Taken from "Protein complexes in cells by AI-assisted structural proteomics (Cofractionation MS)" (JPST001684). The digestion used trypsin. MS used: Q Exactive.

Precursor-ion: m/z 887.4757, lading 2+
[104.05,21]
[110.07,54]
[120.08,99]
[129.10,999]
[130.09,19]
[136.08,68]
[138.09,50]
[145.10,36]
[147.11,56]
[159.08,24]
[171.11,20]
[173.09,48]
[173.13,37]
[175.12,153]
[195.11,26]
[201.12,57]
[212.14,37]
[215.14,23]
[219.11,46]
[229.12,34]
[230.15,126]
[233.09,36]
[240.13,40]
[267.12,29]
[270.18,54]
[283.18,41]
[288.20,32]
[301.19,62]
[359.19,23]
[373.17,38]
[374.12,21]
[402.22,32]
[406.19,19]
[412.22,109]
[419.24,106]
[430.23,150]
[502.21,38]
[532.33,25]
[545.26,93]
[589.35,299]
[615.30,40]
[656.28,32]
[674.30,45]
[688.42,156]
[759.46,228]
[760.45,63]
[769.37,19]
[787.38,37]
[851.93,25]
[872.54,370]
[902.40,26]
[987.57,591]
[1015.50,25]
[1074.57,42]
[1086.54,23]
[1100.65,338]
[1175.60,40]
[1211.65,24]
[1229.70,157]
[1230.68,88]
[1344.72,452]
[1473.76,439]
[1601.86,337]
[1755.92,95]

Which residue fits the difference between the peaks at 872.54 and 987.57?
gap=115.03; residue=aspartate (D); residue mass=115.03

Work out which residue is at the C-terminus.
Arginine, R.

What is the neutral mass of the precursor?
(m/z − 1.00728) × 2 = 1772.937 Da.

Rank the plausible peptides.
1. ATKEDEIDLAVGIMLR: 99%

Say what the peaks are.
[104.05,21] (imm. M)
[110.07,54] (none)
[120.08,99] (none)
[129.10,999] (none)
[130.09,19] (none)
[136.08,68] (none)
[138.09,50] (none)
[145.10,36] (a2+)
[147.11,56] (none)
[159.08,24] (none)
[171.11,20] (internal-AV)
[173.09,48] (b2+)
[173.13,37] (none)
[175.12,153] (y1+)
[195.11,26] (none)
[201.12,57] (internal-ID-CO)
[212.14,37] (internal-TK-H2O)
[215.14,23] (none)
[219.11,46] (none)
[229.12,34] (internal-ID)
[230.15,126] (internal-TK)
[233.09,36] (none)
[240.13,40] (none)
[267.12,29] (none)
[270.18,54] (none)
[283.18,41] (b3-H2O+)
[288.20,32] (y2+)
[301.19,62] (b3+)
[359.19,23] (internal-TKE)
[373.17,38] (internal-KED)
[374.12,21] (internal-EDE)
[402.22,32] (y3-NH3+)
[406.19,19] (none)
[412.22,109] (b4-H2O+)
[419.24,106] (y3+)
[430.23,150] (b4+)
[502.21,38] (internal-KEDE)
[532.33,25] (y4+)
[545.26,93] (b5+)
[589.35,299] (y5+)
[615.30,40] (none)
[656.28,32] (b6-H2O+)
[674.30,45] (b6+)
[688.42,156] (y6+)
[759.46,228] (y7+)
[760.45,63] (none)
[769.37,19] (b7-H2O+)
[787.38,37] (b7+)
[851.93,25] (none)
[872.54,370] (y8+)
[902.40,26] (none)
[987.57,591] (y9+)
[1015.50,25] (b9+)
[1074.57,42] (none)
[1086.54,23] (b10+)
[1100.65,338] (y10+)
[1175.60,40] (none)
[1211.65,24] (none)
[1229.70,157] (y11+)
[1230.68,88] (none)
[1344.72,452] (y12+)
[1473.76,439] (y13+)
[1601.86,337] (y14+)
[1755.92,95] (none)